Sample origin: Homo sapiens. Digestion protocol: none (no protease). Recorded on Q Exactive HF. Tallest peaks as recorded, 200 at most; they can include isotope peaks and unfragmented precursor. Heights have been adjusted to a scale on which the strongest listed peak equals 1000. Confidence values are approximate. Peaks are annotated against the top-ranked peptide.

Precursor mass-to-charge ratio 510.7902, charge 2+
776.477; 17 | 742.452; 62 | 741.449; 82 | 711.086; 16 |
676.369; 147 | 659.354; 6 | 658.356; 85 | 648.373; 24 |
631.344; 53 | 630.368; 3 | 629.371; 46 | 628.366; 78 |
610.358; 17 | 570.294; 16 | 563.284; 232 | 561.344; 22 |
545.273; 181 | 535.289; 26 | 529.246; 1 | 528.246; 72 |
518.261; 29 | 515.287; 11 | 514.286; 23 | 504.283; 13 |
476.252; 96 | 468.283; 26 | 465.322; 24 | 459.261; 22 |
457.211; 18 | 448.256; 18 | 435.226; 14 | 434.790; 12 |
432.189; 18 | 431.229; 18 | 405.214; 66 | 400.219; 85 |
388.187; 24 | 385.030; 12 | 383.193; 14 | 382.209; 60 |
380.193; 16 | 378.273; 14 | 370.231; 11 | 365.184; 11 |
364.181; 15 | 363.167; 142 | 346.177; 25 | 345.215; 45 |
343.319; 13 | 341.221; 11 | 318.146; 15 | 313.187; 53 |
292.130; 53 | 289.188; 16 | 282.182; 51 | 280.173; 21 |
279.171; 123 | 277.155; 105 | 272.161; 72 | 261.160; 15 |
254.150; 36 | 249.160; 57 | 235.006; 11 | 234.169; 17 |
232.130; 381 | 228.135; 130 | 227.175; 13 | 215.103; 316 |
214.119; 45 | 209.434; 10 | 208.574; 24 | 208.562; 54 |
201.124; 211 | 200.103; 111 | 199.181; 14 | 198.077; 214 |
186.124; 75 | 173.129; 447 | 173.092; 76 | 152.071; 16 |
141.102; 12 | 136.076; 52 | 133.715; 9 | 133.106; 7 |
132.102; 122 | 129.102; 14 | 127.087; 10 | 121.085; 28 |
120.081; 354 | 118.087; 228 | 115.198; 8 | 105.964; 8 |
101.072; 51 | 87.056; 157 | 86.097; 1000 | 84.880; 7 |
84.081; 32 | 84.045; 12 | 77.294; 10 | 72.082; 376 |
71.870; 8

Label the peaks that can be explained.
118.09 (y(1) +V) | 232.13 (y(2) +N) | 345.22 (y(3) +I) | 201.12 (b(2) +SL) | 272.16 (b(3) +A) | 400.22 (b(4) +Q) | 563.28 (b(5) +Y) | 676.37 (b(6) +L) | 214.12 (y(2)-H2O) | 215.10 (y(2)-NH3) | 254.15 (b(3)-H2O) | 382.21 (b(4)-H2O) | 383.19 (b(4)-NH3) | 545.27 (b(5)-H2O) | 658.36 (b(6)-H2O) | 173.13 (a(2)) | 535.29 (a(5)) | 648.37 (a(6)) | 199.18 (LI-CO internal) | 200.10 (AQ internal) | 227.18 (LI internal) | 228.14 (IN internal) | 249.16 (YL-CO internal) | 277.16 (YL internal) | 292.13 (QY internal) | 313.19 (LAQ internal) | 341.22 (LIN internal) | 363.17 (AQY internal) | 405.21 (QYL internal) | 476.25 (LAQY internal) | 504.28 (YLIN internal) | 72.08 (immonium V) | 84.05 (immonium Q-NH3) | 86.10 (immonium L/I) | 87.06 (immonium N) | 101.07 (immonium Q) | 136.08 (immonium Y) | 659.35 (b(6)-H2O isotope)

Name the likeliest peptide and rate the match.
{"SLAQYLINV": "firm, 99%"}